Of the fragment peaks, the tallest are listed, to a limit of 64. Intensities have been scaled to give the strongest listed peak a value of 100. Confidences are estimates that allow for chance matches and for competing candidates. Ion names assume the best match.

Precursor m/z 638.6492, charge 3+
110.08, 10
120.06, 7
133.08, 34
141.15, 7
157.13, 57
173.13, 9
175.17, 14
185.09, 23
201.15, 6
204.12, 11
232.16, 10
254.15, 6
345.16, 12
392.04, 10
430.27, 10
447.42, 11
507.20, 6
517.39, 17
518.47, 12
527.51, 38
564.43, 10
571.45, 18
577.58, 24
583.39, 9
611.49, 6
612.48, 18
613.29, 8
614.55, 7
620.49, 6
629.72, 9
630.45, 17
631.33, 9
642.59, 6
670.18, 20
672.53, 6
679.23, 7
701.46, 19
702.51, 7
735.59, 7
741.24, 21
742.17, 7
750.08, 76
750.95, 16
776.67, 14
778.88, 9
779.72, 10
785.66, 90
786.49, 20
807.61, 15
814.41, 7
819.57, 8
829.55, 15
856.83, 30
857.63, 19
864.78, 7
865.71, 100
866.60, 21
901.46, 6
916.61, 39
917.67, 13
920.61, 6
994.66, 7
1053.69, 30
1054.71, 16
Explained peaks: {"y1 +R": 175.17, "y4 +ALA": 430.27, "y5 +S": 517.39, "y6 +L": 630.45, "y7 +A": 701.46, "y8 +Q": 829.55, "y9 +S": 916.61, "y10 +H": 1053.69, "y10^2+": 527.51, "y13^2+ +DGI": 670.18, "y14^2+ +C(+57.02)": 750.08, "y15^2+ +A": 785.66, "y16^2+ +C(+57.02)": 865.71, "y16^3+": 577.58, "b2 +AL": 185.09, "b3 +C(+57.02)": 345.16, "y1-18 or a2": 157.13, "y12^2+ or y6-18": 612.48, "imm. H": 110.08, "y6 isotope": 631.33, "y7 isotope": 702.51, "y9 isotope": 917.67, "y10 isotope": 1054.71}
Proposed peptide: ALC(+57.02)AC(+57.02)DGIHSQALSALAR
Confidence: 0.99
Other candidates: none close
Mods: carbamidomethylation on C3 and carbamidomethylation on C5
Chemical formula: C78H132N26O26S2
Calculated monoisotopic mass: 1912.9248 Da
Precursor error: +0.5 ppm
Share of listed intensity explained: 60%
Bonds covered: 12 of 17
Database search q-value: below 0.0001
From protein: ATP-dependent metallopeptidase HflB subfamily protein (TGME49_300020, S8ET60)
Species: Toxoplasma gondii

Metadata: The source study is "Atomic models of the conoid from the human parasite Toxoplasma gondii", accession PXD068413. The sample under study is from Toxoplasma gondii. Digestion was done with trypsin. The instrument used was Orbitrap Eclipse. The fragment scans are low resolution (about ±0.5 m/z).